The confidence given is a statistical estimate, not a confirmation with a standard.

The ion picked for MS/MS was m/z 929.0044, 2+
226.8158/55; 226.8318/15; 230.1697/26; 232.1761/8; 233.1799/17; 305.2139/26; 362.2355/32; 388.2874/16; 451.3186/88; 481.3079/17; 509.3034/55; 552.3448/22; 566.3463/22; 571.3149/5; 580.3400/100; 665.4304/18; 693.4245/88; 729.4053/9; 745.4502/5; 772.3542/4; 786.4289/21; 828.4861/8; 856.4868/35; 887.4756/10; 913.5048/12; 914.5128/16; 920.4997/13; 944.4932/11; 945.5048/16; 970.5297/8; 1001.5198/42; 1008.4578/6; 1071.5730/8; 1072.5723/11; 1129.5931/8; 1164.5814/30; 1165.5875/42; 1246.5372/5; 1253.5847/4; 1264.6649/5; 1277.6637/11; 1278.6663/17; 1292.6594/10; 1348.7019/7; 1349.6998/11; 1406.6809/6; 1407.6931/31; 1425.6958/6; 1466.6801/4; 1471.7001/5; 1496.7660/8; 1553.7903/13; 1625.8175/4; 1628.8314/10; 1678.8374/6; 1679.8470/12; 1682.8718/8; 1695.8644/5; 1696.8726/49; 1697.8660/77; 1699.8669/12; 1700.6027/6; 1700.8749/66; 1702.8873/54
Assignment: (tmtpro)-GFAIYGGTGYDK(tmtpro) [99%]
Elemental formula: C74[13C]14H131N15[15N]4O24
Theoretical neutral mass: 1855.9965 Da
Bond coverage: 11 of 11
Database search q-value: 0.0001
Protein: ATP-dependent RNA helicase (rhlB, Q6MHS8)
Taxon: Bdellovibrio bacteriovorus
Measured neutral mass: 1855.994 Da
Stretches of unproven order: none
Marked peaks: 580.3400 b3, 451.3186 y1, 693.4245 b4, 509.3034 b2, 1001.5198 y7, 1165.5875 y8 isotope, 856.4868 b5, 362.2355 b1, 1164.5814 y8, 305.2139 intact tag, 552.3448 a3, 566.3463 y2, 786.4289 y4, 665.4304 a4, 481.3079 a2, 913.5048 b6, 1349.6998 y10 isotope, 944.4932 y6, 1277.6637 y9, 1072.5723 b8 isotope, 887.4756 y5, 729.4053 y3, 970.5297 b7, 1071.5730 b8, 828.4861 a5, 1348.7019 y10, 1406.6809 b11

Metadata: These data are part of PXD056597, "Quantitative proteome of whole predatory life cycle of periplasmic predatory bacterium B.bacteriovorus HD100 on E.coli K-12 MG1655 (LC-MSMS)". Source species: Bdellovibrio bacteriovorus HD100. Protein cleavage by trypsin. For these measurements the instrument was Orbitrap Fusion Lumos.